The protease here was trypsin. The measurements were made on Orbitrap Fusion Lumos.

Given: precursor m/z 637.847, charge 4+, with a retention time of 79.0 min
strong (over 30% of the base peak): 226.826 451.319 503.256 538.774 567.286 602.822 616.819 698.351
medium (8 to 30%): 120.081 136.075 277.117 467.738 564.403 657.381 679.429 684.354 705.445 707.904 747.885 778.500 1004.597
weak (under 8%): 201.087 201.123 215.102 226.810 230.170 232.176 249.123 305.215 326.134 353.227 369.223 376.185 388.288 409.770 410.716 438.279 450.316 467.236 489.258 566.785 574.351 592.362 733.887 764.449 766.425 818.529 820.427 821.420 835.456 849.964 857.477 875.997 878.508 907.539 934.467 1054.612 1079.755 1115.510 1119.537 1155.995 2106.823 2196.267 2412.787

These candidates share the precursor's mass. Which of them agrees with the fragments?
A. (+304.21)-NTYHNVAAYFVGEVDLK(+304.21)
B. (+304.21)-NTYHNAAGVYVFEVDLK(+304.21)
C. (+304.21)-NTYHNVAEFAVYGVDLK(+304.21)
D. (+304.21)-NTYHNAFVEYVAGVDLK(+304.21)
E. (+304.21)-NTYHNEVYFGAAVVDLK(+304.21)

B

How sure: 99%
Marked peaks: 120.081 immonium F, 136.075 immonium Y, 215.102 VD internal, 249.123 FE-CO internal, 277.117 FE internal, 305.215 intact tag, 376.185 VFE internal, 410.716 b4 2+, 451.319 y1, 467.738 b5 2+, 503.256 b6 2+, 538.774 b7 2+, 564.403 y2, 567.286 b8 2+, 616.819 b9 2+, 679.429 y3, 698.351 b10 2+, 747.885 b11 2+, 778.500 y4, 820.427 b4, 821.420 b12 2+, 907.539 y5, 934.467 b5, 1054.612 y6